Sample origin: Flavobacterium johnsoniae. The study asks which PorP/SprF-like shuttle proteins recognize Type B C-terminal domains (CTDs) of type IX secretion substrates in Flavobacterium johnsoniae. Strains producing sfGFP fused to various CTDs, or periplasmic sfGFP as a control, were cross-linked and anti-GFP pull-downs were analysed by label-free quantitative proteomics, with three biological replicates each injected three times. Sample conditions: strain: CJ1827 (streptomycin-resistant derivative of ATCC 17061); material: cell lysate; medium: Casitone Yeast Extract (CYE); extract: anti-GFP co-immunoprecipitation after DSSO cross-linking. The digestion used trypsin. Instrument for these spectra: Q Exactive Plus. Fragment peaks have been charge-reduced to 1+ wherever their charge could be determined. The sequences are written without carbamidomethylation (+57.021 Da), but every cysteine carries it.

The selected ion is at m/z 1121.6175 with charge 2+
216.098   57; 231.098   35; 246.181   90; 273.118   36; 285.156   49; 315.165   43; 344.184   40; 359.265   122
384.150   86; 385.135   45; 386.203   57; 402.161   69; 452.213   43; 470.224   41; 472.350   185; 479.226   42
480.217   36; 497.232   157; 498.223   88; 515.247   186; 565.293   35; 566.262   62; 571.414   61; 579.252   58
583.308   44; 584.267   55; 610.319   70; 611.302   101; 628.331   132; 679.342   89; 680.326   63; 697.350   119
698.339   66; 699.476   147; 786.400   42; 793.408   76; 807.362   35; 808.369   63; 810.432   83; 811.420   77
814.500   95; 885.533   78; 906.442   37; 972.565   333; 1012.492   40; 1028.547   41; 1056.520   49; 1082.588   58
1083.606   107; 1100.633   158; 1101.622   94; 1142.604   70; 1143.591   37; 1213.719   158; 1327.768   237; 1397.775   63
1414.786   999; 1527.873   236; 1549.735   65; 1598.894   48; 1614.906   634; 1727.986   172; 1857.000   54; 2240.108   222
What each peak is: none
Best hit: no reliable match
Neutral mass: 2241.220 Da